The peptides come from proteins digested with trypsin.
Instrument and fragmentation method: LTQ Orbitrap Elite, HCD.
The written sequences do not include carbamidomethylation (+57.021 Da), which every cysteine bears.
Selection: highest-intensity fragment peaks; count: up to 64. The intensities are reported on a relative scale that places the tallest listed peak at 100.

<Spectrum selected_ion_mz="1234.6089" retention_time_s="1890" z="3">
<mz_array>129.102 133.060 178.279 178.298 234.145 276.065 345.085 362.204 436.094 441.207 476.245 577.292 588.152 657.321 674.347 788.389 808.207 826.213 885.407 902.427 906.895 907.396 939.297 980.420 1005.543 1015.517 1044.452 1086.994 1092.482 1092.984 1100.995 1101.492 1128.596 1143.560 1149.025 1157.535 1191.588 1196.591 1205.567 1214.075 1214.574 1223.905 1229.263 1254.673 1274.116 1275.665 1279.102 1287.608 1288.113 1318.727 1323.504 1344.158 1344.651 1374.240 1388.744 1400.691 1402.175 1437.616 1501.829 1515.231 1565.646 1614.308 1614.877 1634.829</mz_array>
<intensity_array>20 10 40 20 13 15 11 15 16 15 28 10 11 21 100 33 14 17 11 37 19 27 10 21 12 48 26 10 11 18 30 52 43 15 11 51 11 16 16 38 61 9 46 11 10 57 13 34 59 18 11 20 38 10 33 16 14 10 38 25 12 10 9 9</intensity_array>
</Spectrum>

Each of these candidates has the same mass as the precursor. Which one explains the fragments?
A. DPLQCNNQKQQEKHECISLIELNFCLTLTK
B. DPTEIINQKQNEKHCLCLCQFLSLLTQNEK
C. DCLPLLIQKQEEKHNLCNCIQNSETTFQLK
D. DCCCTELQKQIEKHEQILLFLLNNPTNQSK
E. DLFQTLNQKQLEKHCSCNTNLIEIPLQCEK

D, sequence DCCCTELQKQIEKHEQILLFLLNNPTNQSK. Compare the matched b and y ions: 0 for A, 0 for B, 1 for C, 26 for D and 0 for E.

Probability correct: 0.99
Fragment annotation: {"674.35": "y6", "1214.57": "b19^2 isotope", "1288.11": "b20^2 isotope", "1275.67": "y11", "1101.49": "b17^2 isotope", "1157.54": "b18^2", "1015.52": "y9", "1128.60": "y10", "1501.83": "y13", "1344.65": "b21^2 isotope", "1214.08": "b19^2", "902.43": "y8", "1287.61": "b20^2", "1388.74": "y12", "788.39": "y7", "1101.00": "b17^2", "476.25": "y4", "907.40": "b14-H2O^2 isotope", "1044.45": "b16^2", "980.42": "b15^2", "657.32": "y6-NH3", "1344.16": "b21^2", "129.10": "y1-H2O", "906.90": "b14-H2O^2", "1092.98": "b17-NH3^2 isotope", "826.21": "b6", "1400.69": "b22^2", "436.09": "b3", "1205.57": "b19-NH3^2", "276.07": "b2", "441.21": "int PTNQ", "362.20": "y3", "808.21": "b6-H2O", "234.15": "y2", "1279.10": "b20-NH3^2", "1565.65": "b12", "1323.50": "b10", "1092.48": "b17-NH3^2", "1149.03": "b18-NH3^2", "885.41": "y8-NH3", "939.30": "b7", "577.29": "y5"}